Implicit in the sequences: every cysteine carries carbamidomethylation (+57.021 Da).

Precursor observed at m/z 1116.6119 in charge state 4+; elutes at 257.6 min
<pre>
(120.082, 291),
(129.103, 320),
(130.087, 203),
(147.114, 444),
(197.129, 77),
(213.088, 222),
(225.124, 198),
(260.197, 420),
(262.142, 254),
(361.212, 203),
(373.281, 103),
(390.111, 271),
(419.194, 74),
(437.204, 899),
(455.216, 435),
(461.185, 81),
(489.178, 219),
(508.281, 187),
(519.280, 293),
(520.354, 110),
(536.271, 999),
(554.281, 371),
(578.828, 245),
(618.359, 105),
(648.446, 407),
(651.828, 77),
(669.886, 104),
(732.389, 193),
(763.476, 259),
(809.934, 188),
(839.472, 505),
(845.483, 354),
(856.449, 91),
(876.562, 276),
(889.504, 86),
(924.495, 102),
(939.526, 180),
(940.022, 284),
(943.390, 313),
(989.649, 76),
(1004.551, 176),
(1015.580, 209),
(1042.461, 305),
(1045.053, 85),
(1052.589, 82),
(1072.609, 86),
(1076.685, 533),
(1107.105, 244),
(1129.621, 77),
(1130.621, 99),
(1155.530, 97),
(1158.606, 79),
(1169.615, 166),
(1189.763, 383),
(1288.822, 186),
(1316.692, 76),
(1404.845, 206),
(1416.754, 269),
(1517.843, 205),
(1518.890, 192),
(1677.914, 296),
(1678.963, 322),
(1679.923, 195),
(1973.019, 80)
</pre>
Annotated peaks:
- immonium F, 120.082
- y1-H2O, 129.103
- y1-NH3, 130.087
- y1, 147.114
- y2, 260.197
- y3, 373.281
- internal CND, 390.111
- internal VCND, 489.178
- y4, 520.354
- y5, 648.446
- y6, 763.476
- y14^2, 839.472
- y7, 876.562
- y16^2, 939.526
- y16^2 isotope, 940.022
- y8, 989.649
- b9-NH3, 1052.589
- y9, 1076.685
- y10, 1189.763
- y11, 1288.822
- y14, 1677.914
Call: [+43.0058]-GNEKKLEKVKAYREKIEKELETVCNDVLSLLDKFLIK
Estimated probability: 90%
Modifications: carbamylation on the N-terminus; Molecular formula: C199H336N52O61S; Share of listed intensity explained: 39%; Organism: Homo sapiens; Stretches of unproven order: G1-E21, T22-V23, C24-D26

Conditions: Sample from Homo sapiens. Sample conditions: material: cell line; strain: OVCA433. Ions fragmented via HCD.